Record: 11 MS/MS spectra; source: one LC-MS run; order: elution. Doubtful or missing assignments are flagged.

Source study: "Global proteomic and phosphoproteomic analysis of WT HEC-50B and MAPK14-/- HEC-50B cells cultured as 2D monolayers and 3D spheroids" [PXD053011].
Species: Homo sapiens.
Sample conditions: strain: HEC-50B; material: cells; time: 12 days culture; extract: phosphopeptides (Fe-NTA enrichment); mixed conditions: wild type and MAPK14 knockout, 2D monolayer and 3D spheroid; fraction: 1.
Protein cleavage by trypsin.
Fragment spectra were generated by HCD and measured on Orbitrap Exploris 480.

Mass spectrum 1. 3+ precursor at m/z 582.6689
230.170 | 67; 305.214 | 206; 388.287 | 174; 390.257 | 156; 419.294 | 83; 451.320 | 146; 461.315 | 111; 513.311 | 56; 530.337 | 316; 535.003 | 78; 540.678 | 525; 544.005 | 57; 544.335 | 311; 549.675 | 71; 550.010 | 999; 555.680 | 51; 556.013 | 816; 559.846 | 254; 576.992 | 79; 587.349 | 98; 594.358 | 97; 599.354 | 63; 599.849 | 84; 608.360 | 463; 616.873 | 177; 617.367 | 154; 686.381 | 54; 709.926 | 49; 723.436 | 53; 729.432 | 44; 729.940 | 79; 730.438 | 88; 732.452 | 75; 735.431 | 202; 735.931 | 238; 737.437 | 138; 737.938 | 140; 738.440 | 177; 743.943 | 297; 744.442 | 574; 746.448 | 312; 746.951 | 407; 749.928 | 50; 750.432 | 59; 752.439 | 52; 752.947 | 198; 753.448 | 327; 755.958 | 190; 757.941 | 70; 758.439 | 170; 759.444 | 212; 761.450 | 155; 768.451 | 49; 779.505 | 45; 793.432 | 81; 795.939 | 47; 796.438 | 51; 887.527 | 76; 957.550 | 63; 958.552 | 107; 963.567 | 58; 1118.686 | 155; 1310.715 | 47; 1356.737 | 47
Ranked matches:
1. (tmtpro)-ERPLS(ph)ATRK(tmtpro) 80%
Peak assignments: [(451.320, "y1 +K(tmtpro)"), (779.505, "y4 +ATR"), (390.257, "y4++"), (599.354, "b8-H3PO4++"), (550.010, "p-H3PO4+++"), (576.992, "p-NH3+++"), (305.214, "whole tag")]

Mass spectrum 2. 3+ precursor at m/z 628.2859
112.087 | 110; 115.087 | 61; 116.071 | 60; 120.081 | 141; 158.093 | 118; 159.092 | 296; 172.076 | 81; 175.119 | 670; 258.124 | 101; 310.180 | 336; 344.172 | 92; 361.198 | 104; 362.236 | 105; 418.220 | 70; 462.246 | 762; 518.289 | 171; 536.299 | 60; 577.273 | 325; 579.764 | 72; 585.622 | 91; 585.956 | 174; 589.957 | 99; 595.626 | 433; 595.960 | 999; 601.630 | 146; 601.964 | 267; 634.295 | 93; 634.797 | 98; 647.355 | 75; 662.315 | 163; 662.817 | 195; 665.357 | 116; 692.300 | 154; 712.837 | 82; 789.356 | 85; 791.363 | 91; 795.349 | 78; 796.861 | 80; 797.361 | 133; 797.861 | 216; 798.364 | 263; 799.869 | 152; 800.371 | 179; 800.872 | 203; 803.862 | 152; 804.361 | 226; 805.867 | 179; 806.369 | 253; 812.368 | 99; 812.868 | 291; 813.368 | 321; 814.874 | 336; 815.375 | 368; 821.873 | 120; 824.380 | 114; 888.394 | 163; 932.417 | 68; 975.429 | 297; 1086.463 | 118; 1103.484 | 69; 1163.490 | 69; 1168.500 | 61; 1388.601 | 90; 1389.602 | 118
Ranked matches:
1. (tmtpro)-GSS(ph)FQSGRDDTWR 65%
2. (tmtpro)-GS(ph)SFQSGRDDTWR 35%
From protein: Exocyst complex component 2 (EXOC2, Q96KP1); Location: 430-442; Species: Homo sapiens
Peak assignments (first sequence): [(175.119, "y1 +R"), (361.198, "y2 +W"), (462.246, "y3 +T"), (577.273, "y4 +D"), (692.300, "y5 +D"), (634.295, "y10++"), (362.236, "b1 +(tmtpro)-G"), (158.093, "y1-NH3"), (344.172, "y2-NH3"), (888.394, "y7-NH3"), (975.429, "y8-NH3"), (1103.484, "y9-NH3"), (518.289, "b3-H3PO4"), (665.357, "b4-H3PO4"), (662.315, "b10-H3PO4++"), (712.837, "b11-H3PO4++"), (595.626, "p-H3PO4+++"), (112.087, "immonium R-NH3"), (120.081, "immonium F"), (159.092, "immonium W"), (634.797, "y10++ iso1"), (662.817, "b10-H3PO4++ iso1")]

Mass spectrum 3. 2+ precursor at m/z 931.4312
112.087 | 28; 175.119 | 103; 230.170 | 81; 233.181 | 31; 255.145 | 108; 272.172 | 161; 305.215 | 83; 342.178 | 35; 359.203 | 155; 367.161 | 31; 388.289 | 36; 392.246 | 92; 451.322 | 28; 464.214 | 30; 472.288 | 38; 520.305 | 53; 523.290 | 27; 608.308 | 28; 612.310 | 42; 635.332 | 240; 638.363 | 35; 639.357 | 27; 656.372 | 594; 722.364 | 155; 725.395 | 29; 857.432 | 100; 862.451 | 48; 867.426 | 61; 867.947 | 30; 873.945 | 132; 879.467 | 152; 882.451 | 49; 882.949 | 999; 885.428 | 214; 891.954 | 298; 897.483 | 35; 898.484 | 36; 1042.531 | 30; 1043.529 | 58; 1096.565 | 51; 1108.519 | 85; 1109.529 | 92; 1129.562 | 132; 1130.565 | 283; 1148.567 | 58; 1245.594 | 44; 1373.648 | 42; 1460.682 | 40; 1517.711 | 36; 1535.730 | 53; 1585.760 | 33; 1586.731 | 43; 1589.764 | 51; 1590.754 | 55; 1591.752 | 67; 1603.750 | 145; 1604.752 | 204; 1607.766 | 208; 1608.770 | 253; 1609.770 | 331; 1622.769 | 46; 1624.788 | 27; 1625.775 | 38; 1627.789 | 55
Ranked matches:
1. (tmtpro)-SQDSYPGS(ph)PSLSPR 90%
Calculated mass: 1860.8580 Da; Bonds covered: 10 of 13; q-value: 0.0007; From protein: Ran-binding protein 10 (RANBP10, Q6VN20); Location: 358-371; Species: Homo sapiens
Peak assignments: [(175.119, "y1 +R"), (272.172, "y2 +P"), (359.203, "y3 +S"), (472.288, "y4 +L"), (656.372, "y6 +PS"), (392.246, "b1 +(tmtpro)-S"), (520.305, "b2 +Q"), (635.332, "b3 +D"), (722.364, "b4 +S"), (885.428, "b5 +Y"), (255.145, "y2-NH3"), (342.178, "y3-NH3"), (638.363, "y6-H2O"), (725.395, "y7-H3PO4"), (879.467, "y9-H3PO4"), (1042.531, "y10-H3PO4"), (1129.562, "y11-H3PO4"), (1108.519, "b8-H3PO4"), (1589.764, "b13-H3PO4"), (857.432, "a5"), (882.451, "p-H3PO4++"), (112.087, "immonium R-NH3"), (305.215, "whole tag"), (1109.529, "b8-H3PO4 iso1"), (1590.754, "b13-H3PO4 iso1"), (1591.752, "b13-H3PO4 iso2")]

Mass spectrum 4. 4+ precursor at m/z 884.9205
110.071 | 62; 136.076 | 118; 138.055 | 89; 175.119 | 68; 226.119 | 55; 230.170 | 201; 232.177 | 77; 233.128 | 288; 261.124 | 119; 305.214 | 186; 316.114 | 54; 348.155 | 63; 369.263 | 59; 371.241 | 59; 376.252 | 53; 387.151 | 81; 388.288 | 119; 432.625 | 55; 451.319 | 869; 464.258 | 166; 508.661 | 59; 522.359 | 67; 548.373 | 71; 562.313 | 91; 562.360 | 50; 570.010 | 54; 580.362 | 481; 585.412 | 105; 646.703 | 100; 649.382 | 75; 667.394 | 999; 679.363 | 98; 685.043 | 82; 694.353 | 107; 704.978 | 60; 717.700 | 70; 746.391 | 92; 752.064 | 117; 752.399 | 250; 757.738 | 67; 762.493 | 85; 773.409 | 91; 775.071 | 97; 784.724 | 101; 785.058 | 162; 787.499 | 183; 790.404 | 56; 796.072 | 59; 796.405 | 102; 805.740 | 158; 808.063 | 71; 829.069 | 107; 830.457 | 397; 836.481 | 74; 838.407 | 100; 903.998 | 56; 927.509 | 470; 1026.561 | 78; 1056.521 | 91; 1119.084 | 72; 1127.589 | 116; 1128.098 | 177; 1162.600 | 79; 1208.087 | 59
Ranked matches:
1. (tmtpro)-K(tmtpro)K(tmtpro)GS(ph)LDS(ph)DNDDSDC(cam)PYSEK(tmtpro) 70%
2. (tmtpro)-K(tmtpro)K(tmtpro)GS(ph)LDSDNDDS(ph)DC(cam)PYSEK(tmtpro) 30%
From protein: Electrogenic sodium bicarbonate cotransporter 1 (SLC4A4, Q9Y6R1); Location: 1023-1041; Species: Homo sapiens
Peak assignments (first sequence): [(451.319, "y1 +K(tmtpro)"), (580.362, "y2 +E"), (667.394, "y3 +S"), (830.457, "y4 +Y"), (927.509, "y5 +P"), (464.258, "y5++"), (369.263, "b1++ +(tmtpro)-K(tmtpro)"), (585.412, "b2++ +K(tmtpro)"), (649.382, "y3-H2O"), (704.978, "b5-H3PO4++"), (762.493, "b6-H3PO4++"), (233.128, "internal PY-CO"), (261.124, "internal PY"), (348.155, "internal PYS"), (136.076, "immonium Y"), (305.214, "whole tag")]

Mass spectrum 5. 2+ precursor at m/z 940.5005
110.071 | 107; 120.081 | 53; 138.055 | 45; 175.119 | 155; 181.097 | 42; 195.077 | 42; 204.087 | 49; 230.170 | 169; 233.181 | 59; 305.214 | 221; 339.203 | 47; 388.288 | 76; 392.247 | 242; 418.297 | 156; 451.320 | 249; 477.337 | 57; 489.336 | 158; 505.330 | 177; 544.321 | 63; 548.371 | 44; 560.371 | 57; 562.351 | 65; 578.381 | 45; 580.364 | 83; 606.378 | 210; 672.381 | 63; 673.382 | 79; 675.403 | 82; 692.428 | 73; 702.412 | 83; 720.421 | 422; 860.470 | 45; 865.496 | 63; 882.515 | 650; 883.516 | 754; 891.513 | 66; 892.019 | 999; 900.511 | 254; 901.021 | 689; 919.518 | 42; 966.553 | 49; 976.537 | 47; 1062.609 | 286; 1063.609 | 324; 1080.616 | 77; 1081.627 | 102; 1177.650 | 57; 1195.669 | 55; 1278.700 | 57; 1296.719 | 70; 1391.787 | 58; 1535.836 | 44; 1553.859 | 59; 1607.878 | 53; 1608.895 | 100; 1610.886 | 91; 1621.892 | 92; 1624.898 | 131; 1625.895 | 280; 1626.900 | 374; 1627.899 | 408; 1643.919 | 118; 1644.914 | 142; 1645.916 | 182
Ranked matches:
1. (tmtpro)-SLTNPT(ph)PIQQQLR 99%
Calculated mass: 1878.9889 Da; Bonds covered: 8 of 12; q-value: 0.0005; From protein: Ras GTPase-activating protein nGAP (RASAL2, Q9UJF2); Location: 615-627; Species: Homo sapiens
Peak assignments: [(175.119, "y1 +R"), (544.321, "y4 +QQL"), (672.381, "y5 +Q"), (882.515, "y7 +PI"), (392.247, "b1 +(tmtpro)-S"), (505.330, "b2 +L"), (606.378, "b3 +T"), (720.421, "b4 +N"), (865.496, "y7-NH3"), (1062.609, "y9-H3PO4"), (702.412, "b4-H2O"), (900.511, "b6-H3PO4"), (477.337, "a2"), (578.381, "a3"), (692.428, "a4"), (891.513, "p-H3PO4++"), (339.203, "internal PIQ"), (305.214, "whole tag"), (1063.609, "y9-H3PO4 iso1")]

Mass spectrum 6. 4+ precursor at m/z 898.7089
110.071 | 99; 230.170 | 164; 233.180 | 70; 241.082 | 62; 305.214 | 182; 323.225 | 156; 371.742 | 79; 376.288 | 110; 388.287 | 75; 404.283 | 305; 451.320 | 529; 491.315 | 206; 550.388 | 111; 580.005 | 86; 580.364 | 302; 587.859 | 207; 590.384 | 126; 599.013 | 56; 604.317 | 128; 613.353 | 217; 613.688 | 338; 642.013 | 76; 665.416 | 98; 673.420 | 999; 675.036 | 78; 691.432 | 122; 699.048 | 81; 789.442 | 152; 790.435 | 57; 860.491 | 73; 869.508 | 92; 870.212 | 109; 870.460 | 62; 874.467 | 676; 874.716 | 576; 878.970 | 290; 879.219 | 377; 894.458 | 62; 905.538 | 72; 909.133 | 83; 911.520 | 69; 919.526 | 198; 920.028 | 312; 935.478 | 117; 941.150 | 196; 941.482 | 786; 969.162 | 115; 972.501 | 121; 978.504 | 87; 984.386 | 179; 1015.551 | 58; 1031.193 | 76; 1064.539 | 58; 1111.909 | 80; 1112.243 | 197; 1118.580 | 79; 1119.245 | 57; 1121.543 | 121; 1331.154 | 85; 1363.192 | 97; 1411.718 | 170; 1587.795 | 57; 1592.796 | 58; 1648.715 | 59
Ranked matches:
1. (tmtpro)-VSVTPPEES(ph)QNSDTPPRPDRLPLDEK(tmtpro) 45%
2. (tmtpro)-VSVTPPEESQNS(ph)DTPPRPDRLPLDEK(tmtpro) 30%
3. (tmtpro)-VSVT(ph)PPEESQNSDTPPRPDRLPLDEK(tmtpro) 10%
From protein: Tyrosine-protein phosphatase non-receptor type 12 (PTPN12, Q05209); Location: 506-531; Species: Homo sapiens
Peak assignments (first sequence): [(451.320, "y1 +K(tmtpro)"), (580.364, "y2 +E"), (587.859, "y7++"), (919.526, "y13++"), (613.353, "y13+++"), (404.283, "b1 +(tmtpro)-V"), (491.315, "b2 +S"), (590.384, "b3 +V"), (691.432, "b4 +T"), (860.491, "y12-NH3++"), (673.420, "b4-H2O"), (376.288, "a1"), (894.458, "p-NH3++++"), (305.214, "whole tag"), (613.688, "y13+++ iso1"), (920.028, "y13++ iso1")]

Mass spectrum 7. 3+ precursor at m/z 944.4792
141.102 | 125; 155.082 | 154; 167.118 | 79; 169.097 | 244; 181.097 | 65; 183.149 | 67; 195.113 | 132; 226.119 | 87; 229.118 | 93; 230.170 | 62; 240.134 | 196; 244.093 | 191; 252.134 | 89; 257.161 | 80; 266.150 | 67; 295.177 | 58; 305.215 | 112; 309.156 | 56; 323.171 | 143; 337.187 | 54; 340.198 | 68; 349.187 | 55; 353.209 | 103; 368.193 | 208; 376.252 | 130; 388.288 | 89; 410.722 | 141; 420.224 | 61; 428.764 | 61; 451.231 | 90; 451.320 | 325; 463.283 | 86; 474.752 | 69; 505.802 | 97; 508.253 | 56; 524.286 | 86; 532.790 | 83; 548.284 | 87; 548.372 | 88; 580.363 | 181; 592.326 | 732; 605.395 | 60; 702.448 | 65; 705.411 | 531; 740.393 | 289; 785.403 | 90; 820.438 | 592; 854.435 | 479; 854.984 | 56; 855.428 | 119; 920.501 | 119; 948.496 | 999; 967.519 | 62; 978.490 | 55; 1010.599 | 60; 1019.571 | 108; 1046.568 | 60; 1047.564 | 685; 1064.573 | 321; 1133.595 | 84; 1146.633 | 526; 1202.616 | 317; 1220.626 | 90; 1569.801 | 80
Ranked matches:
1. (tmtpro)-ASEIDQVVPAAQSS(ph)PINC(cam)EK(tmtpro) 90%
2. (tmtpro)-ASEIDQVVPAAQS(ph)SPINC(cam)EK(tmtpro) 10%
Calculated mass: 2830.4069 Da; Bonds covered: 14 of 19; From protein: Ubiquitin carboxyl-terminal hydrolase 1 (USP1, O94782); Location: 54-73; Species: Homo sapiens
Peak assignments (first sequence): [(451.320, "y1 +K(tmtpro)"), (580.363, "y2 +E"), (740.393, "y3 +C(cam)"), (854.435, "y4 +N"), (967.519, "y5 +I"), (1064.573, "y6 +P"), (532.790, "y6++"), (376.252, "b1 +(tmtpro)-A"), (463.283, "b2 +S"), (592.326, "b3 +E"), (705.411, "b4 +I"), (820.438, "b5 +D"), (948.496, "b6 +Q"), (1047.564, "b7 +V"), (1146.633, "b8 +V"), (1046.568, "y6-H2O"), (1133.595, "y7-H3PO4"), (1220.626, "y8-H3PO4"), (920.501, "a6"), (1019.571, "a7"), (141.102, "internal PA-CO"), (169.097, "internal PA"), (229.118, "internal ID"), (240.134, "internal PAA"), (244.093, "internal DQ"), (368.193, "internal PAAQ"), (305.215, "whole tag")]

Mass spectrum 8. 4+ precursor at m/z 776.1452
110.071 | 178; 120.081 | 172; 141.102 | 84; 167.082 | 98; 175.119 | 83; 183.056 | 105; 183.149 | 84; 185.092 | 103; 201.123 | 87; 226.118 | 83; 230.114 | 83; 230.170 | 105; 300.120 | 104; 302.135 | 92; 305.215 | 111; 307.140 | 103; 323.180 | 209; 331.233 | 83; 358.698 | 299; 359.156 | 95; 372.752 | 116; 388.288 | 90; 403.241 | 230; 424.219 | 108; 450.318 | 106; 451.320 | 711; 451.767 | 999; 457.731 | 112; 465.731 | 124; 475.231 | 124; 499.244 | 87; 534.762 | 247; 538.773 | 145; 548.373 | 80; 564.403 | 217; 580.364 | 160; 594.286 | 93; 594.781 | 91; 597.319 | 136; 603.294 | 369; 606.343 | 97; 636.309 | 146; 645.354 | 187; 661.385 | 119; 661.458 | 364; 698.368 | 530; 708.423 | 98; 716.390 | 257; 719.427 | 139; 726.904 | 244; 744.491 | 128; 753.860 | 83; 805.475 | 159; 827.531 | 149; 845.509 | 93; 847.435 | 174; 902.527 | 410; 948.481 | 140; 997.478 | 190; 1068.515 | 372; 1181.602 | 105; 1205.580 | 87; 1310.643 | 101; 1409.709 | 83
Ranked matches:
1. (tmtpro)-YETPSDAIEVIS(ph)PASSPAPPQEK(tmtpro) 45%
2. (tmtpro)-YETPSDAIEVISPASS(ph)PAPPQEK(tmtpro) 40%
3. (tmtpro)-YETPSDAIEVISPAS(ph)SPAPPQEK(tmtpro) 10%
From protein: Nuclear receptor corepressor 1 (NCOR1, O75376); Location: 1966-1988; Species: Homo sapiens
Peak assignments (first sequence): [(451.320, "y1 +K(tmtpro)"), (580.364, "y2 +E"), (708.423, "y3 +Q"), (805.475, "y4 +P"), (403.241, "y4++"), (902.527, "y5 +P"), (451.767, "y5++"), (597.319, "b2 +(tmtpro)-YE"), (698.368, "b3 +T"), (997.478, "b6 +PSD"), (1068.515, "b7 +A"), (1181.602, "b8 +I"), (1310.643, "b9 +E"), (1409.709, "b10 +V"), (300.120, "internal PSD"), (305.215, "whole tag")]

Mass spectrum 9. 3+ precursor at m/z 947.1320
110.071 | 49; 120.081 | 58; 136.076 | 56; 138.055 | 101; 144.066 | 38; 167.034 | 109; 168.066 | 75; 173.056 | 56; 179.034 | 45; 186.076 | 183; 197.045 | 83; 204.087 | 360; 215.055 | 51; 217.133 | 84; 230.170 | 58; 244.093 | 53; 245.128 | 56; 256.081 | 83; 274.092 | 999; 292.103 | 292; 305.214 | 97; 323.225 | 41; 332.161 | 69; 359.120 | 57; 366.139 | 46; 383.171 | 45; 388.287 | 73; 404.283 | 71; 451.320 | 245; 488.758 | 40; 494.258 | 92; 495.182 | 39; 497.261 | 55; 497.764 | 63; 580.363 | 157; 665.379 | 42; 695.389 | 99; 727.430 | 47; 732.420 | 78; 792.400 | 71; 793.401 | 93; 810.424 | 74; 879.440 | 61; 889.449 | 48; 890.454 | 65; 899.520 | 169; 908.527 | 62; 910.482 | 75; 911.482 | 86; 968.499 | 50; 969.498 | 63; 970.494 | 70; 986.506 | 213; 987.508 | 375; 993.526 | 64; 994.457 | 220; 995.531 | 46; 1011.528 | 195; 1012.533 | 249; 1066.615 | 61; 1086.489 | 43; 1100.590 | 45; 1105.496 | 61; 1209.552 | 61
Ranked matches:
1. (tmtpro)-VSSSSGTTPFSSAAALPPGS(ph)YASLGR 55%
2. (tmtpro)-VSSSSGTTPFSSAAALPPGSYAS(ph)LGR 35%
From protein: CLIP-associating protein 1 (CLASP1, Q7Z460); Location: 614-639; Species: Homo sapiens
Peak assignments (first sequence): [(404.283, "b1 +(tmtpro)-V"), (665.379, "b4 +SSS"), (910.482, "b7 +SGT"), (1011.528, "b8 +T"), (792.400, "y8-H3PO4"), (889.449, "y9-H3PO4"), (986.506, "y10-H3PO4"), (1209.552, "y25-H2O++"), (993.526, "b8-H2O"), (120.081, "immonium F"), (136.076, "immonium Y"), (305.214, "whole tag"), (911.482, "b7 iso1")]

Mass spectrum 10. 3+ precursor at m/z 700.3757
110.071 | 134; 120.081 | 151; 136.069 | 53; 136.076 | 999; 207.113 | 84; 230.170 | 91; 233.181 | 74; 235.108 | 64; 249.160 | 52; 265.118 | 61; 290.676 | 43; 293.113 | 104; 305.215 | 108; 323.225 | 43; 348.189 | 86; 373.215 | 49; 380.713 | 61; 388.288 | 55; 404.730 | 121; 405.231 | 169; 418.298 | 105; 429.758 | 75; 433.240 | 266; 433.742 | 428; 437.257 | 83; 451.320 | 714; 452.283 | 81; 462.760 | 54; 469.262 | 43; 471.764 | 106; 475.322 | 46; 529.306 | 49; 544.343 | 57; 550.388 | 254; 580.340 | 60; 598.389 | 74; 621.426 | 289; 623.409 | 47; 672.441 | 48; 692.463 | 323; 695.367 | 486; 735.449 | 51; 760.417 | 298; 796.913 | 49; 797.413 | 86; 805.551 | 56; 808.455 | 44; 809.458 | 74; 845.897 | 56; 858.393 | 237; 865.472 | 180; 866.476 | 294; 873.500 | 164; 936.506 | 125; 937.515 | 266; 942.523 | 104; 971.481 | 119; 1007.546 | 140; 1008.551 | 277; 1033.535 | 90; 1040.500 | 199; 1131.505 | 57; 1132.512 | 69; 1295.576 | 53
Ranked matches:
1. (tmtpro)-LGS(ph)TDLC(cam)YIAAVK(tmtpro) 85%
2. (tmtpro)-LGST(ph)DLC(cam)YIAAVK(tmtpro) 15%
Calculated mass: 2098.1031 Da; Bonds covered: 10 of 12; From protein: Endoplasmic reticulum transmembrane helix translocase (ATP13A1, Q9HD20); Location: 642-654; Species: Homo sapiens
Peak assignments (first sequence): [(451.320, "y1 +K(tmtpro)"), (550.388, "y2 +V"), (621.426, "y3 +A"), (692.463, "y4 +A"), (805.551, "y5 +I"), (418.298, "b1 +(tmtpro)-L"), (475.322, "b2 +G"), (858.393, "b5 +S(ph)TD"), (971.481, "b6 +L"), (1131.505, "b7 +C(cam)"), (544.343, "b3-H3PO4"), (760.417, "b5-H3PO4"), (873.500, "b6-H3PO4"), (1033.535, "b7-H3PO4"), (136.076, "immonium Y"), (305.215, "whole tag"), (1132.512, "b7 iso1")]

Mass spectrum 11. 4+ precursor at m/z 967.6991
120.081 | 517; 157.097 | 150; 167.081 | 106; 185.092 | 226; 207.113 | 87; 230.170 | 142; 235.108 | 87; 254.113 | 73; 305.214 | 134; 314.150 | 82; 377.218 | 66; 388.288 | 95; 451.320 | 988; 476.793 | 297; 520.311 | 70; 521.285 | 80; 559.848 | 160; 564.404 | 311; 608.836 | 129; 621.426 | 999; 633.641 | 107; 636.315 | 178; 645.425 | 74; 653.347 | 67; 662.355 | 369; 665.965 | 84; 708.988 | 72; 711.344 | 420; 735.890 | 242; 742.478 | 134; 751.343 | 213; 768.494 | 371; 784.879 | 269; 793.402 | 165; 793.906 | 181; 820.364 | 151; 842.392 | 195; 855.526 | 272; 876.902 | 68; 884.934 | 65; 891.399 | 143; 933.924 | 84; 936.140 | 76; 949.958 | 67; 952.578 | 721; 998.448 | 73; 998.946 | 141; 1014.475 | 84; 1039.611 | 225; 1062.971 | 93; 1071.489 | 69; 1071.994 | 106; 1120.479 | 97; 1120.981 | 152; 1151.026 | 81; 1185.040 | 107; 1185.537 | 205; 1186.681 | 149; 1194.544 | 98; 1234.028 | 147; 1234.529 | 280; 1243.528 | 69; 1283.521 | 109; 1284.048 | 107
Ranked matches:
1. (tmtpro)-SEDDS(ph)AK(tmtpro)FDS(ph)NEEDSASVFSPSFGLK(tmtpro) 99%
Calculated mass: 3866.7634 Da; Bonds covered: 14 of 25; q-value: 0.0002; From protein: DNA topoisomerase 2-beta (TOP2B, Q02880); Location: 1457-1482; Species: Homo sapiens
Peak assignments: [(451.320, "y1 +K(tmtpro)"), (564.404, "y2 +L"), (621.426, "y3 +G"), (768.494, "y4 +F"), (855.526, "y5 +S"), (952.578, "y6 +P"), (476.793, "y6++"), (1039.611, "y7 +S"), (520.311, "y7++"), (1186.681, "y8 +F"), (521.285, "b2 +(tmtpro)-SE"), (636.315, "b3 +D"), (751.343, "b4 +D"), (711.344, "b7++ +S(ph)AK(tmtpro)"), (784.879, "b8++ +F"), (842.392, "b9++ +D"), (820.364, "b5-H3PO4"), (891.399, "b6-H3PO4"), (662.355, "b7-H3PO4++"), (735.890, "b8-H3PO4++"), (793.402, "b9-H3PO4++"), (876.902, "b10-H3PO4++"), (933.924, "b11-H3PO4++"), (998.448, "b12-H3PO4++"), (1062.971, "b13-H3PO4++"), (1120.479, "b14-H3PO4++"), (157.097, "internal SP-CO"), (167.081, "internal SP-H2O"), (185.092, "internal SP"), (207.113, "internal FS-CO"), (235.108, "internal FS"), (120.081, "immonium F"), (305.214, "whole tag"), (793.906, "b9-H3PO4++ iso1"), (998.946, "b12-H3PO4++ iso1"), (1120.981, "b14-H3PO4++ iso1")]